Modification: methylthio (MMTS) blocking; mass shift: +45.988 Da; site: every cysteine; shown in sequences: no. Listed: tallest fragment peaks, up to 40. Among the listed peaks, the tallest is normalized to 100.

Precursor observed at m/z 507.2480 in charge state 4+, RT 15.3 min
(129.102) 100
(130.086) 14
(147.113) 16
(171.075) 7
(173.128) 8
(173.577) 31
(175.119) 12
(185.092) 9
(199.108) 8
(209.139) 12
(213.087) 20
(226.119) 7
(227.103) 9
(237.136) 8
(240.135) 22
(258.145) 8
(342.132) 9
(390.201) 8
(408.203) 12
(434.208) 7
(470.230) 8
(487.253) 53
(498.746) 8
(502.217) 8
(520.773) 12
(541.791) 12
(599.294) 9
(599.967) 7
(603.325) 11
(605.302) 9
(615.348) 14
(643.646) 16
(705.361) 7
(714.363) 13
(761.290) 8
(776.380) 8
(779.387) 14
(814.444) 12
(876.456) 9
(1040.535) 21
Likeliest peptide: PDEKESGDKPEAQKPNEK
ID confidence: almost certain, 99%
Competing matches: -
Modified residues: none | Error: -1.1 ppm | Bond coverage: 11 of 17 | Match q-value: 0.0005 | Species: Mus musculus | Observed mass: 2024.963 Da
Peaks accounted for: y1-H2O (129.10), y1-NH3 (130.09), y1 (147.11), a2 (185.09), b2 (213.09), b4-NH3²⁺ (227.10), y2-H2O (258.15), b3 (342.13), y3 (390.20), b4 (470.23), y4 (487.25), int. DEKE (502.22), y9²⁺ (520.77), y16³⁺ (605.30), y5 (615.35), y17³⁺ (643.65), y13-H2O²⁺ (705.36), y13²⁺ (714.36), y7 (814.44), y9 (1040.54)

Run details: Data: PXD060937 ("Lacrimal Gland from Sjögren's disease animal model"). Taxon: Mus musculus. Lacrimal glands lysed in 8 M urea buffer, sonicated; 200 µg protein digested with trypsin/Lys-C on S-Trap; nanoLC (C18, 120 min gradient) on Orbitrap Fusion, DDA top-20 HCD, label-free quantitation. Experimental condition: material: lacrimal gland; strain: BALB/c; health: healthy control; time: 38 weeks of age; extract: urea lysate, S-Trap tryptic digest. The peptides come from proteins digested with trypsin. The mass spectrometer used was Orbitrap Fusion ETD, with HCD as the fragmentation method.